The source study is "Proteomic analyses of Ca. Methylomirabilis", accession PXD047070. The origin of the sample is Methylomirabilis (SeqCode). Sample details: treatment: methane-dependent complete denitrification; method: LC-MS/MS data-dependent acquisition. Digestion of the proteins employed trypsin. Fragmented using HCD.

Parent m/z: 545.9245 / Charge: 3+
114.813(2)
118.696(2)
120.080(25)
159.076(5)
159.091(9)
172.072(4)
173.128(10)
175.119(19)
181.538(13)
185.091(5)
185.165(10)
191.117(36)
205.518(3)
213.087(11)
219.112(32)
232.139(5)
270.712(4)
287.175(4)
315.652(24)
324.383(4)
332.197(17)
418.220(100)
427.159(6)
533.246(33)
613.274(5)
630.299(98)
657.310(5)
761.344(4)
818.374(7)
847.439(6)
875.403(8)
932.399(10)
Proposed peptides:
1. AFIVN[Deamidated]GTGGGMPDWGR (prob. 0.90)
Modified residues: deamidation on N5 | Molecular formula: C72H106N20O22S | Monoisotopic mass: 1634.7511 Da | Precursor error: +0.3 ppm | Share of listed intensity explained: 84% | Bonds covered: 9 of 15 | Neutral mass: 1634.752 Da
Matched peaks:
ion	m/z
Imm-F	120.080
internal GT	159.076
Imm-W	159.091
internal GGG	172.072
y1	175.119
internal PD-28	185.091
a2	191.117
internal PD	213.087
b2	219.112
y2	232.139
y5^2	315.652
b3	332.197
y3	418.220
y4	533.246
y5-17	613.274
y5	630.299
y6	761.344
y9	932.399